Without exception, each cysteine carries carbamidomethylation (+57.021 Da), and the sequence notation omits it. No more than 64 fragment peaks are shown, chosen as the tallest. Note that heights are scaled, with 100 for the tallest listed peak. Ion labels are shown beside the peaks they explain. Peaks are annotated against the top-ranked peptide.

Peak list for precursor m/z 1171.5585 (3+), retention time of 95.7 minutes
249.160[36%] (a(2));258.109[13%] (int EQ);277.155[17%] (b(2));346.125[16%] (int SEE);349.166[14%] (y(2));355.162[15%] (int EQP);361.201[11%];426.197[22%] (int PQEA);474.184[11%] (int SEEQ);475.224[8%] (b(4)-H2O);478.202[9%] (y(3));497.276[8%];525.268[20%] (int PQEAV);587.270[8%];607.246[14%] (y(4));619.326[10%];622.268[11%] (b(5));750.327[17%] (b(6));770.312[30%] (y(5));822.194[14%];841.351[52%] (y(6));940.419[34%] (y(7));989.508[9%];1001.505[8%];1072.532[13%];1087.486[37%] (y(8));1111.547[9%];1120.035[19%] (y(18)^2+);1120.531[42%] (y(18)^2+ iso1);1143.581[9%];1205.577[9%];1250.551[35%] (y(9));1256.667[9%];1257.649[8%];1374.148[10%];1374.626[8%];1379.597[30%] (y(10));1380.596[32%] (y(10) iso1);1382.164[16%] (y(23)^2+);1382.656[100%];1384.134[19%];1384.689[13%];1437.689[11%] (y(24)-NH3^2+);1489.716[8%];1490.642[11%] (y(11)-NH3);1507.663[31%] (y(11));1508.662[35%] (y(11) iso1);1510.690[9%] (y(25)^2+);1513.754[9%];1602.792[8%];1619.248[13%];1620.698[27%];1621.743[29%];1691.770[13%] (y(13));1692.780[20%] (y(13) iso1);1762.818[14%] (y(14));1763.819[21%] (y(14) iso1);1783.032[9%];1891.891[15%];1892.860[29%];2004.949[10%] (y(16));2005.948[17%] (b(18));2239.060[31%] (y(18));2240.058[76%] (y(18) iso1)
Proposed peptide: LYSEEQPQEAVPHLEAALQEYFVAYEECR[+14.0157] [75%] or LYSEEQPQEAVPHLEAALQEYFVAYEE[+14.0157]CR [15%]
Same sequence; the site is what is uncertain.
Protein: Prolyl 3-hydroxylase 1 (P3H1, Q32P28); Position in protein: 215-243; Species: Homo sapiens; Precursor neutral mass: 3511.654 Da

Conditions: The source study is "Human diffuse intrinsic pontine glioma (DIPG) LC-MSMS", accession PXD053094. Species sampled: Homo sapiens. The sample: material: anti-Flag immunoprecipitate from whole-cell lysate; extract: Flag affinity pull-down, SDS-PAGE gel bands. Proteins were cut into peptides with trypsin. The spectra come from Q Exactive HF, and fragmentation was by HCD.